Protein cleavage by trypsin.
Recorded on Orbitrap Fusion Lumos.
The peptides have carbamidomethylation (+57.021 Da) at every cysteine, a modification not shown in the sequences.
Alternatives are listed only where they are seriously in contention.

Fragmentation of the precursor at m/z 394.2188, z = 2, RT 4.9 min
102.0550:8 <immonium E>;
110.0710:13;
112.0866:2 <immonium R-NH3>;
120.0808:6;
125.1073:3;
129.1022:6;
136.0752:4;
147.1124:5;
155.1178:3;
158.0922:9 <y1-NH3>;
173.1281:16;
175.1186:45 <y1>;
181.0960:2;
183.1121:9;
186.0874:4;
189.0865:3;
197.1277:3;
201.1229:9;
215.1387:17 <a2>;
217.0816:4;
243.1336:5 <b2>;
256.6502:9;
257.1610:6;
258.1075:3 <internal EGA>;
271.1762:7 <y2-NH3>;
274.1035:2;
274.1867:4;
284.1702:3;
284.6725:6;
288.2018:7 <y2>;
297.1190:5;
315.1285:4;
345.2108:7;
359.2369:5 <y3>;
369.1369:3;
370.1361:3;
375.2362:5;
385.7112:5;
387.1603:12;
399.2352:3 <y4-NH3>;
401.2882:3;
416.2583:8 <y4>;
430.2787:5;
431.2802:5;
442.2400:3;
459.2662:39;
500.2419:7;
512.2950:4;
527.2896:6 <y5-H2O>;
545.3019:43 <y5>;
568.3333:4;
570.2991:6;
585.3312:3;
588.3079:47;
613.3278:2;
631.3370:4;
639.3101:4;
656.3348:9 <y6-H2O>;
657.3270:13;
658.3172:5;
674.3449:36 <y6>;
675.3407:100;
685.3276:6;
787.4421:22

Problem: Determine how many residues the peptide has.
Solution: 7 residues long.

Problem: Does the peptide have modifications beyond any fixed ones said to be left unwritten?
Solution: No, nothing to report.

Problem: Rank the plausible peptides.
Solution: LEEGALR
Match confidence: near certain
Runners-up: none

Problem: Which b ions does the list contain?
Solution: b2.